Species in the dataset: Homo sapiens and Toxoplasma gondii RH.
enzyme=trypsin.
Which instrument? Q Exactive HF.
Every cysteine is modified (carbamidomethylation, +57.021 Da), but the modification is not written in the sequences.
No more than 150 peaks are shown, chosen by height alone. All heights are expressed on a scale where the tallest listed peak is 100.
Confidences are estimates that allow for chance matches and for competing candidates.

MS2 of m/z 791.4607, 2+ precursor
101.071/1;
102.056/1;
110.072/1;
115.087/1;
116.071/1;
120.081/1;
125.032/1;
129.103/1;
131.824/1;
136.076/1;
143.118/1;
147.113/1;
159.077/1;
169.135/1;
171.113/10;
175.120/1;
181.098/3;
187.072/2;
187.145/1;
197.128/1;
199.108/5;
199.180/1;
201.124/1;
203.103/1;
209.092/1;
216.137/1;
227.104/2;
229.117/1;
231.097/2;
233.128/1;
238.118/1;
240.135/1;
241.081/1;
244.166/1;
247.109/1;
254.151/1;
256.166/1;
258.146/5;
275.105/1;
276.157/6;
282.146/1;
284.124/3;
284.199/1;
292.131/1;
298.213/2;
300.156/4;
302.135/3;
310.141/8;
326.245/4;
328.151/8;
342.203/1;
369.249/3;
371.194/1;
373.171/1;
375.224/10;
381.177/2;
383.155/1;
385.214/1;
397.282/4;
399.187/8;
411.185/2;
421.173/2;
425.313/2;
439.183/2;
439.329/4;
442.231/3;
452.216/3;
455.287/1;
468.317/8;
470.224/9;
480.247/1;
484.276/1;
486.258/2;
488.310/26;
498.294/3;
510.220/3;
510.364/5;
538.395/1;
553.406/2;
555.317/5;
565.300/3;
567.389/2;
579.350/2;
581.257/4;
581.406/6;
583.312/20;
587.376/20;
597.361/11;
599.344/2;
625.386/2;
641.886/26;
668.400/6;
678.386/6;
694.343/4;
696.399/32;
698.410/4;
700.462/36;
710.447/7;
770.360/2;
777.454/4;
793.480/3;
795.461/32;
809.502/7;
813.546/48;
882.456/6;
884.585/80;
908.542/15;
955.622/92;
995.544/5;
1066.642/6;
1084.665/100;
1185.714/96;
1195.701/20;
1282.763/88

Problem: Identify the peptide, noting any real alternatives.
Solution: LGEPTEAALLVLVEK [very strong]

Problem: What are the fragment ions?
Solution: 102.056 imm E, 129.103 y1-18, 143.118 a2, 147.113 y1, 159.077 int. GE-28, 171.113 b2, 181.098 int. PT-18, 187.072 int. GE, 199.108 int. PT, 201.124 int. VE-28, 203.103 int. TE-28, 209.092 int. EP-18, 227.104 int. EP, 229.117 int. VE, 231.097 int. TE, 256.166 int. AAL, 258.146 y2-18, 276.157 y2, 282.146 b3-18, 284.124 int. GEP, 298.213 int. ALL, 300.156 b3, 302.135 int. TEA, 310.141 int. EPT-18, 326.245 int. LLV, 328.151 int. EPT, 342.203 int. LVE, 369.249 int. AALL, 373.171 int. TEAA, 375.224 y3, 397.282 int. ALLV, 399.187 int. PTEA, 425.313 int. LVLV, 439.329 int. LLVL, 470.224 int. PTEAA, 480.247 b5-18, 488.310 y4, 583.312 int. PTEAAL, 587.376 y5, 641.886 y12^2+, 700.462 y6, 813.546 y7, 882.456 b9, 884.585 y8, 955.622 y9, 995.544 b10, 1084.665 y10, 1185.714 y11, 1282.763 y12

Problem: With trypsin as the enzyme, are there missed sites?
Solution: No missed sites.

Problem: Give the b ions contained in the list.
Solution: b2, b3, b9 and b10.

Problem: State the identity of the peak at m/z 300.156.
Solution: The peak at m/z 300.156 is the ion b3, which here means the first 3 residues (LGE), charge 1+.